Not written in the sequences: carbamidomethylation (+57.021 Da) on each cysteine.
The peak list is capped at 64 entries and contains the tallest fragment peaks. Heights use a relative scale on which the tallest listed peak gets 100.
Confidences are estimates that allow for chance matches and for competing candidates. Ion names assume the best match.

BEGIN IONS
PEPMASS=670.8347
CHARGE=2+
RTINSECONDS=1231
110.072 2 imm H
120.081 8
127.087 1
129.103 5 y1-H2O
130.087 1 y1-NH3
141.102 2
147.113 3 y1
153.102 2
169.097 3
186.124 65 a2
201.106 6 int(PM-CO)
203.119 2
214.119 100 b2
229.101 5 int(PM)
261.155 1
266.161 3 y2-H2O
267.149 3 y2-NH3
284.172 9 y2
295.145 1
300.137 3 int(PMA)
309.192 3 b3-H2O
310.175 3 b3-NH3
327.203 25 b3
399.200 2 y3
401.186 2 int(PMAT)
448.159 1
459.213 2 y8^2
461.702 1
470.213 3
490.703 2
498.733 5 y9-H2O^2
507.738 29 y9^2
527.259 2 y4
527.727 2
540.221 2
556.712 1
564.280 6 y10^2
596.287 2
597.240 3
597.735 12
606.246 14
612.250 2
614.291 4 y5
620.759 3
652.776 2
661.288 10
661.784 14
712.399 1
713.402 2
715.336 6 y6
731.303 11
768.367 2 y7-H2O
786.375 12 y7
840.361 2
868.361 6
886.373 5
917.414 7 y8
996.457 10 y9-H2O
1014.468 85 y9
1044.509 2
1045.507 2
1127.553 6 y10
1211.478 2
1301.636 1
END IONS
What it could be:
#1 NVIPMATSQDHK	confident, 99%
Chemical formula: C56H93N17O19S
Error: -0.4 ppm
Backbone bonds with an ion: 10 of 11
Species: Photorhabdus laumondii
Observed mass: 1339.655 Da

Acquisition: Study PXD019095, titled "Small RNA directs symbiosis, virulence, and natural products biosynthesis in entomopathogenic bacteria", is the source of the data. Sample origin: Photorhabdus laumondii. Peptides were produced with trypsin as the protease. The peptides were measured on Q Exactive.